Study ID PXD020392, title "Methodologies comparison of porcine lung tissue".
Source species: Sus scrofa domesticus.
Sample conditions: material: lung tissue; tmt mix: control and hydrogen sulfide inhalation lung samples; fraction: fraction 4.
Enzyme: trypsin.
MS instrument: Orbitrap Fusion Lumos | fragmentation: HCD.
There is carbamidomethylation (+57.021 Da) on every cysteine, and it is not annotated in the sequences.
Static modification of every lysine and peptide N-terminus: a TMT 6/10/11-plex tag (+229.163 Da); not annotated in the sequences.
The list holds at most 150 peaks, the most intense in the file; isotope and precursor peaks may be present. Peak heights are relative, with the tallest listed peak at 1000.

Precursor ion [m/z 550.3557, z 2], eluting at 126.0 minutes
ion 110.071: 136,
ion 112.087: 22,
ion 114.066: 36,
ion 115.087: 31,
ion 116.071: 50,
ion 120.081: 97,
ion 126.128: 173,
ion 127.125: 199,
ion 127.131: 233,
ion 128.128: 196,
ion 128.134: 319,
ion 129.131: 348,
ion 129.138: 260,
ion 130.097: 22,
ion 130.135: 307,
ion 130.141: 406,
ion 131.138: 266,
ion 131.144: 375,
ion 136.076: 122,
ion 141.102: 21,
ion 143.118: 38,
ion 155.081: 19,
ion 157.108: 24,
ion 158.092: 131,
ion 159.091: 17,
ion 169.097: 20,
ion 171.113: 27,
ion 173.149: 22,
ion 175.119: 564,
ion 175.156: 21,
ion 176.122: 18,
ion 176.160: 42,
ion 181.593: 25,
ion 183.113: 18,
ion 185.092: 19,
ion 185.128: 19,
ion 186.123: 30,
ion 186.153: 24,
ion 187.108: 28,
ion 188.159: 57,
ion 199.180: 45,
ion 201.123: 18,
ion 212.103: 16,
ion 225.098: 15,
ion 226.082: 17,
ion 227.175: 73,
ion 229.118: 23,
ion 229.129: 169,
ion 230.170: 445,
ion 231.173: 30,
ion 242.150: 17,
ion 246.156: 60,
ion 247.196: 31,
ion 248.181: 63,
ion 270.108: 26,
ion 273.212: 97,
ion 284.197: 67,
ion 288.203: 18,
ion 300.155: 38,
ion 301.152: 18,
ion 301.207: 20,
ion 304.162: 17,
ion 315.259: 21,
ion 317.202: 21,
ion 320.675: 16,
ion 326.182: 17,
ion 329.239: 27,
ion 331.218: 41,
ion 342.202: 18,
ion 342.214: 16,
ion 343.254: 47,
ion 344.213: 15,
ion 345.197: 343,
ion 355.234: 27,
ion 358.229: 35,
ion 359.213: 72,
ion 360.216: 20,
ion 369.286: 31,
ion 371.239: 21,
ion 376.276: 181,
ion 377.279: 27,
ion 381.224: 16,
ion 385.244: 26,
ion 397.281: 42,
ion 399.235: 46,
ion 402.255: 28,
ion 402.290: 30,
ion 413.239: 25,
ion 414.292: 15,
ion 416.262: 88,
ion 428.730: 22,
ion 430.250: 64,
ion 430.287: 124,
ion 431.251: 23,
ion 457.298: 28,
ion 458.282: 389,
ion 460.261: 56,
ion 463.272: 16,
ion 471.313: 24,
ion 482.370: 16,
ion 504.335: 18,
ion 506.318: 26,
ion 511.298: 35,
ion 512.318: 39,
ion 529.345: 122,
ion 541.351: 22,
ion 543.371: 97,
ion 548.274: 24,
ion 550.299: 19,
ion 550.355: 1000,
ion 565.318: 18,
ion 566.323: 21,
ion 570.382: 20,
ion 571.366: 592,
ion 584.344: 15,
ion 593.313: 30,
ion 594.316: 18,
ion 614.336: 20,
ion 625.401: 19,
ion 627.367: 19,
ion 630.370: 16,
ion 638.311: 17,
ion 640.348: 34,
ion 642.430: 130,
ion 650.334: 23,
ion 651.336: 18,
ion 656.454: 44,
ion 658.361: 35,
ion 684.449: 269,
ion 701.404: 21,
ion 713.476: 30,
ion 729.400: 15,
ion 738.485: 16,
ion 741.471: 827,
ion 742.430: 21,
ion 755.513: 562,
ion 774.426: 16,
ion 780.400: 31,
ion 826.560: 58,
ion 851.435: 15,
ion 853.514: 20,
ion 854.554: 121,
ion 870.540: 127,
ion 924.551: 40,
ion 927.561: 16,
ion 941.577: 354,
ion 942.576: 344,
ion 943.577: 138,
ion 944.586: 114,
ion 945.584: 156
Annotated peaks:
m/z 112.087: immonium R-17
m/z 126.128: reporter
m/z 127.125: reporter
m/z 127.131: reporter
m/z 128.128: reporter
m/z 128.134: reporter
m/z 129.131: reporter
m/z 129.138: reporter
m/z 130.135: reporter
m/z 130.141: reporter
m/z 131.138: reporter
m/z 131.144: reporter
m/z 143.118: internal-LG-28
m/z 157.108: y1-18
m/z 158.092: y1-17
m/z 171.113: internal-LG
m/z 175.119: y1
m/z 176.122: y1+i
m/z 185.128: internal-IA
m/z 199.180: internal-LL-28
m/z 227.175: internal-LL
m/z 229.129: y2-17
m/z 230.170: intact tag
m/z 231.173: intact tag+i
m/z 242.150: internal-GIA
m/z 246.156: y2
m/z 284.197: internal-LLG
m/z 317.202: a1
m/z 342.214: y3-17
m/z 345.197: b1
m/z 355.234: internal-LGIA
m/z 397.281: internal-LLLG
m/z 399.235: y4-17
m/z 416.262: y4
m/z 430.287: a2
m/z 458.282: b2
m/z 512.318: y5-17
m/z 529.345: y5
m/z 541.351: p-18^2
m/z 543.371: a3
m/z 550.355: p^2
m/z 571.366: b3
m/z 625.401: y6-17
m/z 642.430: y6
m/z 656.454: a4
m/z 684.449: b4
m/z 713.476: a5
m/z 738.485: y7-17
m/z 741.471: b5
m/z 755.513: y7
m/z 826.560: a6
m/z 854.554: b6
Proposed sequence: DLLLGIAR
Confidence in the match: 99%
Monoisotopic mass: 1098.6964 Da; Mass error: +0.4 ppm; Backbone bonds with an ion: 7 of 7; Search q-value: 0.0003; Protein match: Centrosomal protein of 120 kDa (CEP120, A0A0B8RT39); Residues: 543-550; Species: Sus scrofa; Precursor neutral mass: 1098.697 Da; Residues the ladder does not order: none